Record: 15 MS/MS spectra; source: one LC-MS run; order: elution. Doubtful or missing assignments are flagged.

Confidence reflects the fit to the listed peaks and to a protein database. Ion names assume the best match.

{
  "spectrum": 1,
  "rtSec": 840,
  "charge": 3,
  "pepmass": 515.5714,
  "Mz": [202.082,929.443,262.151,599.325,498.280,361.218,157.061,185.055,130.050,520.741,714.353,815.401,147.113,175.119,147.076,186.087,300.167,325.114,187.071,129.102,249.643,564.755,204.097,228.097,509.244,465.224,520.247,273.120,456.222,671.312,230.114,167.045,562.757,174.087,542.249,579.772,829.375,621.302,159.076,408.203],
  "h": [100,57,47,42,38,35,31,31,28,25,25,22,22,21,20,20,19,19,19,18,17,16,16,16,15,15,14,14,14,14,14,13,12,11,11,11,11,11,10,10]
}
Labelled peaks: y1 (175.119); y2 (262.151); y3 (361.218); y4 (498.280); y4 2+ (249.643); y5 (599.325); y5 2+ (300.167); y6 (714.353); y7 (815.401); y7 2+ (408.203); y8 (929.443); y8 2+ (465.224); y10 2+ (579.772); b2 (202.082); b3 (273.120); y8-H2O 2+ (456.222); y9-H2O 2+ (520.247); y9-NH3 2+ (520.741); b2-NH3 (185.055); a2 (174.087); internal-NA (186.087); internal-TQ (230.114)
Proposed sequence: SNANTQNTDTHVSR
Assignment confidence: near certain, 99%

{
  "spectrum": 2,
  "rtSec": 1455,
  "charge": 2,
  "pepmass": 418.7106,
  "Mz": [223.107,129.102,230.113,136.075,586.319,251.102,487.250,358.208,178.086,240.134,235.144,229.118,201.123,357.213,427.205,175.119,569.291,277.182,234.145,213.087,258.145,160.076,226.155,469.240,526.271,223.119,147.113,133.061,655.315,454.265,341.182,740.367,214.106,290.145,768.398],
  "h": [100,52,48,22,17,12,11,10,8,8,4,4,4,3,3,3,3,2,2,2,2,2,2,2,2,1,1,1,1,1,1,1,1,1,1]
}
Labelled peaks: y1 (133.061); y2 (230.113); y3 (358.208); y4 (487.250); y5 (586.319); b2 (251.102); y2-NH3 (213.087); y3-NH3 (341.182); y4-H2O (469.240); y5-NH3 (569.291); a2 (223.107); internal-VE-CO (201.123); internal-KP (226.155); internal-VE (229.118); internal-EK-H2O (240.134); internal-EK (258.145); internal-VEK (357.213); internal-VEKP (454.265); imm. Y (136.075)
Proposed sequence: SYVEKPN
Assignment confidence: near certain, 99%

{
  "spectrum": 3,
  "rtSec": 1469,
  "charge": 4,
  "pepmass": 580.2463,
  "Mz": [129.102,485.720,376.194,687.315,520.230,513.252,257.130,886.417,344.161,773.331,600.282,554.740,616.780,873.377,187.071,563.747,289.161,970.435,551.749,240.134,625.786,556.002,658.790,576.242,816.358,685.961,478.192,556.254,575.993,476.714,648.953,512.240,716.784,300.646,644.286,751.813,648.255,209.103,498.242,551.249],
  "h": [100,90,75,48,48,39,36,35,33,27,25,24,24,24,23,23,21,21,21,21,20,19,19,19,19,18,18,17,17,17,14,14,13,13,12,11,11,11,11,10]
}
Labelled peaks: y3 (289.161); y4 (376.194); y5 (513.252); y5 2+ (257.130); y6 (600.282); y6 2+ (300.646); y7 (687.315); y7 2+ (344.161); y8 (816.358); y9 (873.377); y10 (970.435); y10 2+ (485.720); y13 2+ (648.255); y14 2+ (716.784); y14 3+ (478.192); b6 (644.286); b7 (773.331); b8 (886.417); b9 2+ (512.240); b14 2+ (751.813); y10-H2O 2+ (476.714); y11-H3PO4 2+ (520.230); y12-H3PO4 2+ (563.747); b2-H2O (240.134); b12-H3PO4 2+ (625.786); p-NH3 4+ (575.993); internal-EG (187.071); internal-HA (209.103); p-NH3 4+ isotope (576.242)
Proposed sequence: KEGEEAELHASS(ph)PGESSHSGGR
Assignment confidence: very likely, 95%

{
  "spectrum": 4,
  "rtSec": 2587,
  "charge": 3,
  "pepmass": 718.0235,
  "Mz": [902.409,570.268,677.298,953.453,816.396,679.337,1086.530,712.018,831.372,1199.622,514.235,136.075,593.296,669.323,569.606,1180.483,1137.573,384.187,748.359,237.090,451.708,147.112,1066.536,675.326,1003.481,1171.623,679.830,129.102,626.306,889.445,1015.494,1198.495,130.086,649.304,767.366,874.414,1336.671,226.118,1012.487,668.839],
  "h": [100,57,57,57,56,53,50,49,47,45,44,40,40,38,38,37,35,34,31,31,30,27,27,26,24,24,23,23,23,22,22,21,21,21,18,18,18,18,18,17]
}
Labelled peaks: y1 (147.112); y6 (679.337); y7 (816.396); y8 (953.453); y9 (1066.536); y10 (1137.573); b4 (514.235); b5 (677.298); b7 (831.372); b8 (902.409); b8 2+ (451.708); b9 (1015.494); b10 (1086.530); b11 (1199.622); b12 (1336.671); b12 2+ (668.839); b18 2+ (1003.481); y1-H2O (129.102); y1-NH3 (130.086); a5 (649.304); a8 (874.414); a11 (1171.623); p-H2O 3+ (712.018); internal-PGA (226.118); imm. Y (136.075)
Proposed sequence: RDQNYPGAIAIHHPNVAEK plus a sodium ion in place of a proton (+21.982 Da), site not determined
Assignment confidence: very likely, 90%

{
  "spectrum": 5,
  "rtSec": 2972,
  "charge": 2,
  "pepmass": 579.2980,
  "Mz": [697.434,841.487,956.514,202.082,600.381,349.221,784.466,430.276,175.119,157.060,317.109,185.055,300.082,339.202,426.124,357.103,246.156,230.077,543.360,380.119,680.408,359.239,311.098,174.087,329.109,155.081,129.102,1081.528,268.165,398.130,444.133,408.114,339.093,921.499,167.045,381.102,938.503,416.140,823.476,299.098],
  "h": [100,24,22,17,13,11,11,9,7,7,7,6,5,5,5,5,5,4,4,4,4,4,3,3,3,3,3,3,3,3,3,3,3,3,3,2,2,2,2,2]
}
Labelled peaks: y1 (175.119); y2 (246.156); y3 (359.239); y4 (430.276); y5 (543.360); y6 (600.381); y7 (697.434); y7 2+ (349.221); y8 (784.466); y9 (841.487); y10 (956.514); b2 (202.082); b3 (317.109); y7-NH3 (680.408); y9-H2O (823.476); y10-H2O (938.503); b2-NH3 (185.055); b3-H2O (299.098); b3-NH3 (300.082); b4-NH3 (357.103); b5-NH3 (444.133); a2 (174.087); internal-PG (155.081); internal-ND (230.077); internal-PGL (268.165); internal-PGLA (339.202)
Proposed sequence: SNDGSPGLAIAR
Assignment confidence: near certain, 99%

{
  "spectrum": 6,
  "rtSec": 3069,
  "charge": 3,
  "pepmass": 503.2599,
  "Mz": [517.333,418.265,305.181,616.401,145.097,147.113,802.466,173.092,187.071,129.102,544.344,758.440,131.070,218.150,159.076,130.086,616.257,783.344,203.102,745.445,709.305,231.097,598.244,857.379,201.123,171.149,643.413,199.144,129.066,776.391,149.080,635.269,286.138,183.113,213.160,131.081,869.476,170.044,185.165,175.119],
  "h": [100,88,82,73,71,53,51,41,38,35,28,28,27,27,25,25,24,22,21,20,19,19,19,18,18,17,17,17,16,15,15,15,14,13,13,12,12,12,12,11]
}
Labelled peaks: y1 (147.113); y2 (218.150); y3 (305.181); y4 (418.265); y5 (517.333); y6 (616.401); y7 (745.445); y8 (802.466); b2 (173.092); y1-H2O (129.102); y1-NH3 (130.086); y2-NH3 (201.123); b7-H2O (616.257); a2 (145.097); internal-AG (129.066); internal-SA-CO (131.081); internal-SA (159.076); internal-VV-CO (171.149); internal-VL-CO (185.165); internal-GE (187.071); internal-VV (199.144); internal-TE-CO (203.102); internal-VL (213.160); internal-TE (231.097); internal-GEV (286.138)
Proposed sequence: TATESGSAGEVVLSAK via the M+1 peak
Assignment confidence: near certain, 99%

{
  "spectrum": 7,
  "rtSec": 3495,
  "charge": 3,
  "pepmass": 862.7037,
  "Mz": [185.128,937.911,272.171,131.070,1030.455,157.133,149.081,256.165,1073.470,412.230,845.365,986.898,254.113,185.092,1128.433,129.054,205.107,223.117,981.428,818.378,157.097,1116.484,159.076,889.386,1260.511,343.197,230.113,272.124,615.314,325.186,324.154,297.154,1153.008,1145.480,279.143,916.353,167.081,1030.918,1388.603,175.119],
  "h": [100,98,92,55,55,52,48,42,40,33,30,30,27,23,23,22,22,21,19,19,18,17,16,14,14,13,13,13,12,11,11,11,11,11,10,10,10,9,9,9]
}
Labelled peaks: y1 (175.119); y2 (272.171); y7 (916.353); y9 (1128.433); y16 2+ (986.898); b2 (185.128); b3 (256.165); b4 (343.197); y4-H3PO4 (412.230); y7-H3PO4 (818.378); y9-H3PO4 (1030.455); y10-H3PO4 (1145.480); y11-H3PO4 (1260.511); y12-H3PO4 (1388.603); y15-H3PO4 2+ (889.386); y16-H3PO4 2+ (937.911); y19-H3PO4 2+ (1073.470); b4-H2O (325.186); a2 (157.133); internal-SP-CO (157.097); internal-AS (159.076); internal-SP-H2O (167.081); internal-SP (185.092); internal-AAS (230.113); internal-SPS-H2O (254.113); internal-SPS (272.124); internal-PPE (324.154); internal-PPEYK (615.314)
Proposed sequence: IAASPSSPPEYKDDPDYQDAS(ph)PR
Assignment confidence: very likely, 95%

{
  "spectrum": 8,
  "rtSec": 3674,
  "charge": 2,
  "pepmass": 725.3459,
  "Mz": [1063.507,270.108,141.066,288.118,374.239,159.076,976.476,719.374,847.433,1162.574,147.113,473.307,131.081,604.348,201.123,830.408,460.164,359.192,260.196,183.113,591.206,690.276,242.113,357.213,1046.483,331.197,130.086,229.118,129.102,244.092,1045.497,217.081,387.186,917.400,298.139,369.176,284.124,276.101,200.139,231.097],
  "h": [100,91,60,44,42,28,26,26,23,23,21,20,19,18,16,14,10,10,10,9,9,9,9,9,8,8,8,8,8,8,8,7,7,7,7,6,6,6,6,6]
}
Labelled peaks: y1 (147.113); y2 (260.196); y3 (374.239); y4 (473.307); y5 (604.348); y6 (719.374); y7 (847.433); y8 (976.476); y9 (1063.507); y10 (1162.574); b2 (159.076); b3 (288.118); b4 (387.186); y1-H2O (129.102); y1-NH3 (130.086); y3-NH3 (357.213); y7-NH3 (830.408); y9-H2O (1045.497); y9-NH3 (1046.483); b2-H2O (141.066); b3-H2O (270.108); b4-H2O (369.176); a2 (131.081); a4 (359.192); internal-EV-CO (201.123); internal-SE (217.081); internal-EV (229.118); internal-TE (231.097); internal-QD (244.092); internal-SEQD (460.164)
Proposed sequence: GTEVSEQDMVNIK
Assignment confidence: near certain, 99%

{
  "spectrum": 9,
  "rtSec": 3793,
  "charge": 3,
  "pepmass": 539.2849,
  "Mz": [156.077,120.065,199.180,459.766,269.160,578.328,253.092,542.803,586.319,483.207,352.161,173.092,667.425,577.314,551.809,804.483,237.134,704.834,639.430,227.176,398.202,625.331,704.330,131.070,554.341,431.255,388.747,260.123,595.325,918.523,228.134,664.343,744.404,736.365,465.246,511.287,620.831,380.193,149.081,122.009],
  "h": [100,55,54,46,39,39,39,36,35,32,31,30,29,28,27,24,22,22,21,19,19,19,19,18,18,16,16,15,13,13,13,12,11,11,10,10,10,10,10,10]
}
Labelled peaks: y1 (156.077); y2 (269.160); y3 (398.202); y4 (511.287); y5 (625.331); b2 (227.176); b5 (578.328); y3-H2O (380.193); y6-NH3 (736.365); b7-H2O (744.404); a2 (199.180); internal-VHD (352.161); internal-IVHD (465.246)
Proposed sequence: LIVHDPSTQNLELH
Assignment confidence: near certain, 99%

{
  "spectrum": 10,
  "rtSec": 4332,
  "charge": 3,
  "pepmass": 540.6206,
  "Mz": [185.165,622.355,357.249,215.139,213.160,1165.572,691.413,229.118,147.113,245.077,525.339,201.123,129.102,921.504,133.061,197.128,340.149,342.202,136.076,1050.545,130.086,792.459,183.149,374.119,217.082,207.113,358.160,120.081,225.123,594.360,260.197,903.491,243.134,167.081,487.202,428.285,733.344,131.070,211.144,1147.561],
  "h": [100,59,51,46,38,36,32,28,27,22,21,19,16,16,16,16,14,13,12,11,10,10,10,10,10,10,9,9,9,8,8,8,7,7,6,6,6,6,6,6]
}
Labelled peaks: y1 (147.113); y2 (260.197); y3 (357.249); y4 (428.285); y5 (525.339); y6 (594.360); y7 (691.413); y8 (792.459); y9 (921.504); y10 (1050.545); y11 (1165.572); b2 (213.160); b3 (342.202); y1-H2O (129.102); y1-NH3 (130.086); y9-H2O (903.491); y11-H2O (1147.561); a2 (185.165); internal-PS(-h2o) (167.081); internal-PL-CO (183.149); internal-VE-CO (201.123); internal-PL (211.144); internal-EI-CO (215.139); internal-DE-CO (217.082); internal-EI-H2O (225.123); internal-VE (229.118); internal-EI (243.134); internal-DE (245.077); internal-EID-H2O (340.149); internal-EID (358.160); internal-DEE (374.119); internal-EIDE (487.202)
Proposed sequence: IVEIDEETPS(-h2o)PAPLK
Assignment confidence: very likely, 85%

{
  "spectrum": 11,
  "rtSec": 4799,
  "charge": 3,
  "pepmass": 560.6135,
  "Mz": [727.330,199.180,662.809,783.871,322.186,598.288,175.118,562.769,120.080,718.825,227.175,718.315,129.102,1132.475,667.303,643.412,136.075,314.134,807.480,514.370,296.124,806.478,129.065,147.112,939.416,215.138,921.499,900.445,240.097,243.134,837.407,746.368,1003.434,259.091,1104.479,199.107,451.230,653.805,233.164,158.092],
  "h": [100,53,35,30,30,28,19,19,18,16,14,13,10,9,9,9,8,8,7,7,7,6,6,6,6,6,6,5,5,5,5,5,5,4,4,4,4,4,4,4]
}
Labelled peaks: none made
Proposed sequence: unassigned

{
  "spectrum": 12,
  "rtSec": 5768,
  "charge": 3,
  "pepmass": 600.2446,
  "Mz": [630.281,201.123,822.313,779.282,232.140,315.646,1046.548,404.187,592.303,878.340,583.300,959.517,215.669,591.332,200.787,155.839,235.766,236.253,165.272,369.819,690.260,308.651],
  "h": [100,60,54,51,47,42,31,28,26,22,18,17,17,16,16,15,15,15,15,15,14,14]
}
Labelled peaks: y2 (232.140); y4 (404.187); y6 (630.281); y6 2+ (315.646); y7 (779.282); y8 (878.340); b8 (822.313); b7-NH3 (690.260)
Proposed sequence: VSGSC(mmts)NIDVVC(mmts)PEGDGR
Assignment confidence: very likely, 90%

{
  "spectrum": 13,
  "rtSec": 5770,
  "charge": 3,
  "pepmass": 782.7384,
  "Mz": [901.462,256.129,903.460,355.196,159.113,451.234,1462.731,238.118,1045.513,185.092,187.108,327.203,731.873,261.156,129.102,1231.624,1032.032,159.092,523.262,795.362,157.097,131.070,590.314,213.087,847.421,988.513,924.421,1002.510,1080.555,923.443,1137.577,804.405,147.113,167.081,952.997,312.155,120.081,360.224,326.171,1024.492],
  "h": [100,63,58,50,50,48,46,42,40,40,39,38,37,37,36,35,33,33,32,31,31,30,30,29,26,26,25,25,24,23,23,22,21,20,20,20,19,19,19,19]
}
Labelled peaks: y1 (147.113); y2 (261.156); y3 (360.224); y5 (590.314); y7 (804.405); y8 (901.462); y8 2+ (451.234); y9 (1002.510); y13 (1462.731); y13 2+ (731.873); y16 2+ (903.460); y17 2+ (952.997); y18 2+ (988.513); y19 2+ (1032.032); y20 2+ (1080.555); b2 (187.108); b12 (1231.624); y1-H2O (129.102); a2 (159.113); internal-SP-CO (157.097); internal-SP-H2O (167.081); internal-SP (185.092); internal-PD (213.087); internal-PSA-H2O (238.118); internal-PSA (256.129); internal-PDV (312.155); internal-PSAV (355.196)
Proposed sequence: VSPSAVIETPVEITPDVTEVNK with a sodium ion in place of a proton (+21.982 Da) (unlocalised)
Assignment confidence: very likely, 90%

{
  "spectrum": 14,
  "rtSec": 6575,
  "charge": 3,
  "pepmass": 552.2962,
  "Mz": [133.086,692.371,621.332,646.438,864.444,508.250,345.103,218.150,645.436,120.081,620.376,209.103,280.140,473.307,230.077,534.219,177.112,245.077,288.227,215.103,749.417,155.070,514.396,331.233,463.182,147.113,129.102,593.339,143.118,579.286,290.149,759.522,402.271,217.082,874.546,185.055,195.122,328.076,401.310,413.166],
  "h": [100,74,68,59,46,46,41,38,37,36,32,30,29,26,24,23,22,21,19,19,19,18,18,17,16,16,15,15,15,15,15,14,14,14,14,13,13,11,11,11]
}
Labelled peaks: y1 (147.113); y2 (218.150); y3 (331.233); y4 (402.271); y5 (473.307); y6 (620.376); y7 (749.417); y8 (864.444); b2 (209.103); b3 (280.140); b5 (508.250); b6 (621.332); b7 (692.371); y1-H2O (129.102); a6 (593.339); internal-VD (215.103); internal-DE-CO (217.082); internal-DE (245.077); internal-FAA (290.149); internal-DEFA (463.182); imm. F (120.081)
Proposed sequence: AHALDLAVDEFAAIAK
Assignment confidence: near certain, 99%

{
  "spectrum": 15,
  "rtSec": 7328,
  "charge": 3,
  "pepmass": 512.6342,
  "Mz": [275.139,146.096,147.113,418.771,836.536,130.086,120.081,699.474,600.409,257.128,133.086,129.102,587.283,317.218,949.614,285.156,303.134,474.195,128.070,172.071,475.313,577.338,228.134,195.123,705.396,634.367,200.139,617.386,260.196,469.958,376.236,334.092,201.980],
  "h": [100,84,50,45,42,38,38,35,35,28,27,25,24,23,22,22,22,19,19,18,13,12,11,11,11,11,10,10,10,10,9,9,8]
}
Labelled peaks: y1 (147.113); y2 (260.196); y3 (317.218); y6 (600.409); y7 (699.474); y8 (836.536); y8 2+ (418.771); y9 (949.614); y9 2+ (475.313); y12 2+ (617.386); b2 (303.134); b4 (474.195); b5 (587.283); y1-H2O (129.102); y1-NH3 (130.086); a1 (128.070); a2 (275.139); internal-GN (172.071); internal-NI-CO (200.139); internal-NI (228.134); internal-GNI (285.156); imm. F (120.081)
Proposed sequence: (+26)-EFGNIIHVALVGIK
Assignment confidence: very likely, 90%

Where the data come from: Species sampled: Marchantia polymorpha. Digestion protease: trypsin. MS2 spectra: HCD, acquired on Orbitrap Exploris 480.